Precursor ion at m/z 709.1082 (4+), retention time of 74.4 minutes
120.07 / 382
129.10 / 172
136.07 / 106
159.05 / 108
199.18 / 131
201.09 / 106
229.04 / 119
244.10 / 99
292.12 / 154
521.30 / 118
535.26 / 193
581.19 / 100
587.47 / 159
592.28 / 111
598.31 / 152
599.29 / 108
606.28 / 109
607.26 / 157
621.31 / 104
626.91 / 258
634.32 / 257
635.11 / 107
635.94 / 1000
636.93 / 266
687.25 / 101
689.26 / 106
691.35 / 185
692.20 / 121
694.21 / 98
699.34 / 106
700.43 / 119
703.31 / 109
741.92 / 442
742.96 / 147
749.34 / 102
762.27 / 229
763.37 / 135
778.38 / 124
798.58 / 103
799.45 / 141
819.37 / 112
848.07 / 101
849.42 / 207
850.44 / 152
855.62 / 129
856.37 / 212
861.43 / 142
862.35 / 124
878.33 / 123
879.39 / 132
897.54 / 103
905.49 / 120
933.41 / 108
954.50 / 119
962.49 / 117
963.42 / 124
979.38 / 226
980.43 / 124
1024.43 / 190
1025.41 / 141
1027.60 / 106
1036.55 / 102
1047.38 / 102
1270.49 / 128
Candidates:
  LHINGVQFDVNNPDPH(+57.02)TSLNEFIR	moderate
Precursor neutral mass: 2832.404 Da
Peak annotations:
immonium F: 120.07
b5: 535.26
y9²⁺: 587.47
a6: 606.28
b6: 634.32
y10²⁺: 635.94
y12²⁺: 741.92
b7: 762.27
b7 isotope: 763.37
y7: 878.33
y15²⁺: 905.49
y16²⁺: 963.42
y8: 979.38
y8 isotope: 980.43
b9: 1024.43
b9 isotope: 1025.41
y17-H2O²⁺: 1027.60
y17²⁺: 1036.55
y10: 1270.49

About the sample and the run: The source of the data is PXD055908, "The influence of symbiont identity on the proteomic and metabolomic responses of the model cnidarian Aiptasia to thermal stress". The sample analysed here came from Exaiptasia diaphana. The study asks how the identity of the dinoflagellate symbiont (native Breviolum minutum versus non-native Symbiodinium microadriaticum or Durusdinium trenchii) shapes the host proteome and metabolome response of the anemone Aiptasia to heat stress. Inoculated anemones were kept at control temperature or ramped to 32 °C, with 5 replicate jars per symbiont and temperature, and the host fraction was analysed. Recorded for this sample: material: host tissue fraction (symbionts removed). Proteins were cut into peptides with trypsin. Spectra were acquired by HCD fragmentation; the instrument was Orbitrap Fusion Lumos. Low-resolution MS/MS; allow 0.5 m/z on fragment masses.